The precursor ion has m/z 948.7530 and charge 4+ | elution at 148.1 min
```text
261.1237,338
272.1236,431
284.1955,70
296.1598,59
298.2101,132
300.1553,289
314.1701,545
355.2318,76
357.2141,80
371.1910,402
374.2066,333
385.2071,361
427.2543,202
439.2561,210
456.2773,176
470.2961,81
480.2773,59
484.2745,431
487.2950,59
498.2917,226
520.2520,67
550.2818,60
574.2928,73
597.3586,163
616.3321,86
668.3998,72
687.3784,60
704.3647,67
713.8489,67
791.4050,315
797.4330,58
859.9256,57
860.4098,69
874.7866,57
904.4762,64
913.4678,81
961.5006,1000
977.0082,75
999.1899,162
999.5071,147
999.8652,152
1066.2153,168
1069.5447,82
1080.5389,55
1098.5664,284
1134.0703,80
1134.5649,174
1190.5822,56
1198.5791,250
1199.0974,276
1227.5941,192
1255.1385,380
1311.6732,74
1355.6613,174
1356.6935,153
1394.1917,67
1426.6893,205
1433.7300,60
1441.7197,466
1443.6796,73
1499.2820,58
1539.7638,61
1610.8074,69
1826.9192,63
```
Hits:
  VAEALLAELPYILEENAKDVALAQEHGISAIMVDR (0.99)
Theoretical neutral mass: 3790.9815 Da; Bonds covered: 24 of 34; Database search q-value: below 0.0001; From protein: Gamma-glutamyl phosphate reductase (proA, Q8DVM9); Taxon: Streptococcus mutans; Stretches of unproven order: V1-E3, P10-Y11, N16-A17, K18-V20, A30-I31, M32-R35
Identified fragments:
961.5006  y9
314.1701  internal EAL
1441.7197  y26^2+
484.2745  b5
272.1236  internal AEA
371.1910  b4
1255.1385  y23^2+
385.2071  internal AEAL
261.1237  internal PY
374.2066  internal LPY
791.4050  y7
300.1553  b3
1098.5664  y10
1198.5791  y22^2+
1426.6893  y13
427.2543  internal EALL
1227.5941  y11
456.2773  a5
1355.6613  y12
1134.5649  y21^2+ isotope
597.3586  b6
999.1899  y27^3+
298.2101  internal ALL
616.3321  internal PYILE
1069.5447  y20^2+
1134.0703  y21^2+
355.2318  internal VALA
977.0082  y18^2+
1311.6732  y24^2+
668.3998  b7
284.1955  internal VAL
1610.8074  y15
713.8489  y13^2+
520.2520  y4
704.3647  y6
904.4762  y8
1539.7638  y14
296.1598  internal EAL-H2O
797.4330  b8
874.7866  y24^3+
1080.5389  y10-H2O

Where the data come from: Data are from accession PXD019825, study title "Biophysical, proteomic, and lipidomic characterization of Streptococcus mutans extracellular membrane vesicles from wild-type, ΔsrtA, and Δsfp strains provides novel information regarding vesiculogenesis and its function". Species sampled: Streptococcus mutans serotype C. The sample: material: cytoplasmic membrane; medium: Terleckyj defined medium; genotype: sfp deletion. Peptides were generated by digestion with trypsin. Spectrometer: Q Exactive HF.